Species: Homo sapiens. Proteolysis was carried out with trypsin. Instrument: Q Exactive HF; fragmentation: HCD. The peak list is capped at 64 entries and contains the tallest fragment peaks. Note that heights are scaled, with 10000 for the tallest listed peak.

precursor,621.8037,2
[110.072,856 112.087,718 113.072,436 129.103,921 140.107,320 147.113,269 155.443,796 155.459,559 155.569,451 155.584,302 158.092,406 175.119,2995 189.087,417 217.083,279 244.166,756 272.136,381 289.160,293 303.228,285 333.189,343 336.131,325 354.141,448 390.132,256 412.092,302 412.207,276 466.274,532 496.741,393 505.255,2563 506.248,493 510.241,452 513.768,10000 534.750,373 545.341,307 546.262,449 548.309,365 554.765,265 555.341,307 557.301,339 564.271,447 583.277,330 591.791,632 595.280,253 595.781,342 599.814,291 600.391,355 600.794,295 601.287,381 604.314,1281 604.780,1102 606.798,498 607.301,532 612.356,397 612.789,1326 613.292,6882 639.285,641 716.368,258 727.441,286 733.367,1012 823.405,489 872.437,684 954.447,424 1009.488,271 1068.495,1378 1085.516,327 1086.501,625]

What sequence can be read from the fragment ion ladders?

The 2+ precursor ion, m/z 621.8037, has neutral mass 1241.593 Da.

From the C-terminus, the y series, with water plus one proton (19.018) as its origin:
y1 175.119: +156.101 = R
y2 289.160: +114.041 = N
y 733.367: +444.207 = a gap (residues unknown)
The gap from the last y ion to the whole peptide (MH+) is 509.23, which corresponds to a gap (residues unknown)

Reading from the N-terminal end, the b series starts at a proton (1.007):
b2 217.083: +216.076 = a gap, perhaps C + L/I, or D + T, or E + S
b3 354.141: +137.058 = H
b4 510.241: +156.100 = R
b5 639.285: +129.044 = E
b 823.405: +184.120 = a gap, perhaps A + L/I
b 954.447: +131.042 = M
b 1068.495: +114.048 = N
Gap from the last b ion to MH+ - H2O: 156.09 = R

From these steps alone: <gap 216.076>HRE<gap 184.120>MNR.

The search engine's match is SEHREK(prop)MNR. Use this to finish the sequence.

SE weighs 216.075, for the gap of 216.076.
K(prop) weighs 184.121, for the gap of 184.120.
Total: 1241.594 Da calculated, 1241.593 Da from the precursor.

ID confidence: 90%
Matched peaks:
ion	m/z
imm(H)	110.072
imm(R-NH3)	112.087
y1-NH3+	158.092
y1+	175.119
a2+	189.087
b2+	217.083
y2-NH3+	272.136
y2+	289.160
b3-H2O+	336.131
b3+	354.141
b6++	412.207
y7-NH3++	505.255
b4+	510.241
y7++	513.768
b8++	534.750
parent-NH3++	613.292
b5+	639.285
y5+	733.367
b6+	823.405
y6-NH3+	872.437
b7+	954.447
b8+	1068.495